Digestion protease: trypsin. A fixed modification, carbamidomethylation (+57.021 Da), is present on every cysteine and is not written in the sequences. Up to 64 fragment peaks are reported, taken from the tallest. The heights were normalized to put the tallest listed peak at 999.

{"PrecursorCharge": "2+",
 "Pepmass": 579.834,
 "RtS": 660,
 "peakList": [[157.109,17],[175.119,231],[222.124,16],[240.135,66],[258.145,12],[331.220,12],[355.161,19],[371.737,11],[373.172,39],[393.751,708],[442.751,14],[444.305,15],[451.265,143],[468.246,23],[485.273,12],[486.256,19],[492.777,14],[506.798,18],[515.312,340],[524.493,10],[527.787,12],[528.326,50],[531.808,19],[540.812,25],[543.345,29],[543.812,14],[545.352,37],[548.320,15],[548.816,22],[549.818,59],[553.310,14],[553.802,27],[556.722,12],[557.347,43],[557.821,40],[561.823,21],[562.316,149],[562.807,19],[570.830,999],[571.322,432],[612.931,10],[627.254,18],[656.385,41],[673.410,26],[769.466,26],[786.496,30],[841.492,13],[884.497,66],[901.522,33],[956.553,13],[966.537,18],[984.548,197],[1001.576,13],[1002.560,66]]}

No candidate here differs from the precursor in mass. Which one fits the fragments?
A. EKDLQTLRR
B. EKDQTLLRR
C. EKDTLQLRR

A.

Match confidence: very strong
Marked peaks: 157.109 = y1-H2O+, 175.119 = y1+, 240.135 = b2-H2O+, 258.145 = b2+, 331.220 = y2+, 355.161 = b3-H2O+, 373.172 = b3+, 393.751 = y6++, 442.751 = y7-NH3++, 444.305 = y3+, 451.265 = y7++, 468.246 = b4-H2O+, 485.273 = int. KDLQ, 486.256 = b4+, 492.777 = b8++, 506.798 = y8-NH3++, 515.312 = y8++, 528.326 = y4-NH3+, 545.352 = y4+, 570.830 = parent-H2O++, 571.322 = parent-NH3++, 656.385 = y5-NH3+, 673.410 = y5+, 769.466 = y6-NH3+, 786.496 = y6+, 884.497 = y7-NH3+, 901.522 = y7+, 956.553 = a8+, 966.537 = b8-H2O+, 984.548 = b8+